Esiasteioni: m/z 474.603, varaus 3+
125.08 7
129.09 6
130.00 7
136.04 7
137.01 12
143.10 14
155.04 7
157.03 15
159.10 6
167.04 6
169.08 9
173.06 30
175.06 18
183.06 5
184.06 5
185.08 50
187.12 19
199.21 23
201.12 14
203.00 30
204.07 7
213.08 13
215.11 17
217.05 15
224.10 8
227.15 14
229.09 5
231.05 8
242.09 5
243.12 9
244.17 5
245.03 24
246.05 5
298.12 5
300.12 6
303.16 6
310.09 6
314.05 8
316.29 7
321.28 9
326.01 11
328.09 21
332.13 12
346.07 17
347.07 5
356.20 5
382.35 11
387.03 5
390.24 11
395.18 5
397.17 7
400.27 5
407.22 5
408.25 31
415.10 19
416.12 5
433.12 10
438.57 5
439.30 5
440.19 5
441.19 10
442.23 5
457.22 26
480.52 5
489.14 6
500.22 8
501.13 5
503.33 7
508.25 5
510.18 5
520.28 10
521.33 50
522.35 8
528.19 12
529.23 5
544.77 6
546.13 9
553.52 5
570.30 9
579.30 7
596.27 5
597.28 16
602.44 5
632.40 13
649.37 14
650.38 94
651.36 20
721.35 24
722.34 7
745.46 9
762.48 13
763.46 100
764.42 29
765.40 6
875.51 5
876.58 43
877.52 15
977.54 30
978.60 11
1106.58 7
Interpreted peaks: 185.08: y1, 408.25: y3, 521.33: y4, 650.38: y5, 763.46: y6, 382.35: y6++, 876.58: y7, 977.54: y8, 1106.58: y9, 201.12: b2, 546.13: b5, 303.16: y2-H2O, 390.24: y3-H2O, 503.33: y4-H2O, 632.40: y5-H2O, 745.46: y6-H2O, 183.06: b2-H2O, 298.12: b3-H2O, 528.19: b5-H2O, 173.06: a2, 321.28: y2 or b6-H2O++, 522.35: y4 iso1, 529.23: b5-H2O iso1, 651.36: y5 iso1, 764.42: y6 iso1, 877.52: y7 iso1, 978.60: y8 iso1
Assignment: LSDETLLEISK(+8)R(+10)
How sure: almost certain, 99%
Modifications: a heavy SILAC label on K11 and a heavy SILAC label on R12
Molecular formula: C48[13C]12H106N10[15N]6O22
Monoisotopic mass: 1420.7892 Da
Matched intensity: 47%
Species: Homo sapiens
Precursor neutral mass: 1420.787 Da

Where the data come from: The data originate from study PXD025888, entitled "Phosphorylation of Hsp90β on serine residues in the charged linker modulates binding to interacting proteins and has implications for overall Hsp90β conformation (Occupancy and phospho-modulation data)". This one is from Homo sapiens. The experiment used Orbitrap Fusion as its mass spectrometer. The fragment scans are low resolution (about ±0.5 m/z).